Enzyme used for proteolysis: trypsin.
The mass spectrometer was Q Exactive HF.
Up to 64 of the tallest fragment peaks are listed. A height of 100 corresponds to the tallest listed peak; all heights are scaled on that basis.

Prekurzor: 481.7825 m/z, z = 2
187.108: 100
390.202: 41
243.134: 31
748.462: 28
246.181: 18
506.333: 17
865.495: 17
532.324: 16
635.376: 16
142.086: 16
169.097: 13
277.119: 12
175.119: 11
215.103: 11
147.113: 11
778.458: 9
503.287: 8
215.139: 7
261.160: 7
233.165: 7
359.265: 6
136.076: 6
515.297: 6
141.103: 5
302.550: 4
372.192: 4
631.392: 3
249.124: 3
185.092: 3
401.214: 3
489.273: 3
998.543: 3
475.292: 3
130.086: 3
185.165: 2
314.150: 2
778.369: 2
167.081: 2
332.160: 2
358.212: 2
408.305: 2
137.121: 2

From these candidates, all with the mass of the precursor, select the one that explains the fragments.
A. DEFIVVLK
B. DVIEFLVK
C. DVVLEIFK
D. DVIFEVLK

Which one? B, DVIEFLVK.

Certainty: high
Interpreted peaks: 147.113 [y1 +K]; 246.181 [y2 +V]; 359.265 [y3 +L]; 506.333 [y4 +F]; 635.376 [y5 +E]; 748.462 [y6 +I]; 215.103 [b2 +DV]; 130.086 [y1-NH3]; 187.108 [a2]; 215.139 [internal IE-CO]; 233.165 [internal FL-CO]; 243.134 [internal IE]; 249.124 [internal EF-CO]; 261.160 [internal FL]; 277.119 [internal EF]; 372.192 [internal IEF-H2O]; 390.202 [internal IEF]; 489.273 [internal VIEF]; 503.287 [internal IEFL]